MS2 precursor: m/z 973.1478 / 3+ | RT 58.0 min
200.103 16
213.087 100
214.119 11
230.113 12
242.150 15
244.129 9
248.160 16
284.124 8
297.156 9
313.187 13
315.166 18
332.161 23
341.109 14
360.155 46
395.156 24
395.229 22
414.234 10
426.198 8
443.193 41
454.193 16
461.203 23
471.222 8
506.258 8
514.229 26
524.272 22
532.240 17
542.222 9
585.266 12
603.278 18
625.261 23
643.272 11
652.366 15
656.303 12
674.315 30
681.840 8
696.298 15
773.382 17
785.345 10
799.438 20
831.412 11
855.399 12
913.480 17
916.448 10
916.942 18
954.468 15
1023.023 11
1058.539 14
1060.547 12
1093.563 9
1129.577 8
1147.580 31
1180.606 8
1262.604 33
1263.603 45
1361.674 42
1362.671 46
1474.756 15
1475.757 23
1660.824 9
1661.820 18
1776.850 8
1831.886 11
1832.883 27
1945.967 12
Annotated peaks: 248.16 y(2) +TK, 395.23 y(3) +F, 524.27 y(4) +E, 652.37 y(5) +K, 799.44 y(6) +F, 913.48 y(7) +N, 1060.55 y(8) +F, 1147.58 y(9) +S, 1262.60 y(10) +D, 1361.67 y(11) +V, 1474.76 y(12) +I, 1660.82 y(14) +GE, 1832.88 y(16) +GN(+0.98), 916.94 y(16)^2, 1945.97 y(17) +L, 1023.02 y(18)^2 +V, 1058.54 y(19)^2 +A, 1129.58 y(21)^2 +AA, 200.10 b(2) +QA, 297.16 b(3) +P, 506.26 y(4)-18, 395.16 b(4)-17, 542.22 b(5)-17, 643.27 b(6)-17, 785.35 b(8)-17, 855.40 b(9)-18, 954.47 b(10)-18, 214.12 internal-AAA, 242.15 internal-AAV, 244.13 internal-TAA, 284.12 internal-APD, 313.19 internal-AAAV, 315.17 internal-TAAA, 360.16 internal-PDF, 461.20 internal-PDFT, 532.24 internal-PDFTA, 603.28 internal-PDFTAA, 1263.60 y(10) isotope, 1362.67 y(11) isotope, 1475.76 y(12) isotope, 1661.82 y(14) isotope
Putative peptide: QAPDFTAAAVLGN(+0.98)GEIVDSFNFKEFTK (confidence 80%) / anything else (confidence 20%)
Measured neutral mass: 2916.422 Da

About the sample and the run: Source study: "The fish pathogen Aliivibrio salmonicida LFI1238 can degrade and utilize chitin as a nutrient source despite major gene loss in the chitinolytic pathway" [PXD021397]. Sample origin: Aliivibrio salmonicida LFI1238. Sample conditions: strain: LFI1238; medium: minimal medium with 1% beta-chitin as sole carbon source; time: mid-exponential phase. The peptides result from digestion with trypsin. MS/MS on Q Exactive, fragmentation by HCD.